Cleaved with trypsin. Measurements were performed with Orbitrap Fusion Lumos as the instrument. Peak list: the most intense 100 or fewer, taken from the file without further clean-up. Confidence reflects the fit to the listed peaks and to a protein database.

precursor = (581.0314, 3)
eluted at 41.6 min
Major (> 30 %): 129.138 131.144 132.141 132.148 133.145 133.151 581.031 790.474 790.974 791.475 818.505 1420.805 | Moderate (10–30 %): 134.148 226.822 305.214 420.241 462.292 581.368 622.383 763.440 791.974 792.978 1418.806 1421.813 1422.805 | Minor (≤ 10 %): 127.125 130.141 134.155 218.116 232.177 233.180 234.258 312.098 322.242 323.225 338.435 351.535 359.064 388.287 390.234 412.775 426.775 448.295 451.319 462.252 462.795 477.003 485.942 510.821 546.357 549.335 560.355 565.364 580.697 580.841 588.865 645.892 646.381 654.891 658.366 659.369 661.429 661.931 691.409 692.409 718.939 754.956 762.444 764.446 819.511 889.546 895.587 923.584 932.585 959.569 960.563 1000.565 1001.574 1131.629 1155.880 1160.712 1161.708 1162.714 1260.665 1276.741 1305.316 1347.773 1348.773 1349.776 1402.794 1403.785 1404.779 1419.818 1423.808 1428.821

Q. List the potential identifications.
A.
  (+304.21)-DK(+304.21)APVGNK(+304.21) (0.99)

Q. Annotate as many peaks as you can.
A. 127.125 is tag reporter | 129.138 is tag reporter | 130.141 is tag reporter | 131.144 is tag reporter | 132.141 is tag reporter | 132.148 is tag reporter | 133.145 is tag reporter | 133.151 is tag reporter | 134.148 is tag reporter | 134.155 is tag reporter | 305.214 is intact tag | 420.241 is b1 | 426.775 is b2++ | 451.319 is y1 | 462.292 is b3++ | 462.795 is b3++ 13C | 510.821 is b4++ | 560.355 is b5++ | 565.364 is y2 | 581.031 is p+++ | 581.368 is p+++ 13C | 588.865 is b6++ | 622.383 is y3 | 645.892 is b7++ | 661.429 is y7++ | 661.931 is y7++ 13C | 818.505 is y5 | 819.511 is y5 13C | 889.546 is y6 | 895.587 is a3 | 923.584 is b3

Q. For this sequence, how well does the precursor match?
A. With a calculated m/z of 581.0311, the error comes to +0.5 ppm.